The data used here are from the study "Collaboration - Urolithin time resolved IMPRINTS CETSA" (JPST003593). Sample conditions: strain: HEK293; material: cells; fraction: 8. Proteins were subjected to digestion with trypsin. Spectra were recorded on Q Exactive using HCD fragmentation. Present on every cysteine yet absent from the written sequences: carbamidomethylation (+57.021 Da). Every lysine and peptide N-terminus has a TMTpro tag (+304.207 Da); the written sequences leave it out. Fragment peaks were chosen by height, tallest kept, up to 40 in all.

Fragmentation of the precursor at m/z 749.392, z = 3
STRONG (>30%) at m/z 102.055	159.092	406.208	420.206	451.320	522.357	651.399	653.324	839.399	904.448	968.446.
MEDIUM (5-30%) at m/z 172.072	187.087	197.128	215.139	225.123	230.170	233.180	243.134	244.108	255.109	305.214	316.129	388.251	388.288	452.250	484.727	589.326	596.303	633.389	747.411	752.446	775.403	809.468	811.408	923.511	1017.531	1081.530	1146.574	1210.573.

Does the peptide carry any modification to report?
Yes; oxidation on M1.

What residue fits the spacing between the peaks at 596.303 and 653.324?
It works out to 57.021, which fits glycine (G) (residue mass 57.021).

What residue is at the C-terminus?
Lysine, K.

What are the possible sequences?
1) M[Oxidation]SGGWELELNGTEAK 0.99

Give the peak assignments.
102.055  imm E
159.092  imm W
172.072  internal-NG
215.139  internal-EL-CO
225.123  internal-EL-H2O
243.134  internal-EL
244.108  internal-GW
305.214  whole tag
316.129  internal-WE
451.320  y_1
452.250  b_1
522.357  y_2
589.326  b_4-CH4SO
596.303  b_3
633.389  y_3-H2O
651.399  y_3
653.324  b_4
752.446  y_4
775.403  b_5-CH4SO
809.468  y_5
811.408  a_5
839.399  b_5
904.448  b_6-CH4SO
923.511  y_6
968.446  b_6
1017.531  b_7-CH4SO
1081.530  b_7
1146.574  b_8-CH4SO
1210.573  b_8

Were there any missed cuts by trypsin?
Count: 0.